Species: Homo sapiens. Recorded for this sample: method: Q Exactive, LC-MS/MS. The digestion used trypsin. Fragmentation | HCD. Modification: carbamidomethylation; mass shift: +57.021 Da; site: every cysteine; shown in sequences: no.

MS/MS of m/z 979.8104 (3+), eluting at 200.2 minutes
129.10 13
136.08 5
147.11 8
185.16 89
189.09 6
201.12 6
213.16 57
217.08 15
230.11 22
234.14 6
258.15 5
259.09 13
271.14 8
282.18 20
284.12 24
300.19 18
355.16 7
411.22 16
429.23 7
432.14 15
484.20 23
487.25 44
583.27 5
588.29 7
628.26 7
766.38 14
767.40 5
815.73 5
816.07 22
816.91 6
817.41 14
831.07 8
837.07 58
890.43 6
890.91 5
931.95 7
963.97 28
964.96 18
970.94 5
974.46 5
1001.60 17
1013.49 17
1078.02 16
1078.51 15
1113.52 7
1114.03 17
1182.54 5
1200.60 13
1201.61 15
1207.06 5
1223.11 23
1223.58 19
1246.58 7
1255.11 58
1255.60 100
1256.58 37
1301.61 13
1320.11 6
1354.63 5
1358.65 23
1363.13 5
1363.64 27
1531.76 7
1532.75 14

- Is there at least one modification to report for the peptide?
  Reportable modification: yes; oxidation on M12.

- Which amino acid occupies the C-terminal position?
  Lysine (K)

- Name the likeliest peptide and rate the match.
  {"VISEPGEAEVFM[+15.9949]TPEDFVRSITPNEK": "high"}

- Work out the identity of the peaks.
  147.11,y1
487.25,y4
588.29,y5
1531.76,y13
766.38,y13^2+
816.91,y14^2+
890.43,y15^2+
963.97,y16^2+
1013.49,y17^2+
1078.02,y18^2+
1113.52,y19^2+
1255.11,y22^2+
1363.13,y24^2+
213.16,b2
300.19,b3
429.23,b4
129.10,y1-18
258.15,y2-18
1246.58,y22-17^2+
1354.63,y24-17^2+
282.18,b3-18
411.22,b4-18
185.16,a2
284.12,int(EPG)
355.16,int(PGEA)
484.20,int(PGEAE)
1114.03,y19^2+ 13C
1255.60,y22^2+ 13C

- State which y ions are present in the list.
  y1, y4, y5, y13, y14, y15, y16, y17, y18, y19, y22 and y24.

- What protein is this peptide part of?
  Calcium uptake protein 1, mitochondrial (MICU1, Q9BPX6), residues 136 to 161.

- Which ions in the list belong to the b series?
  b2, b3 and b4.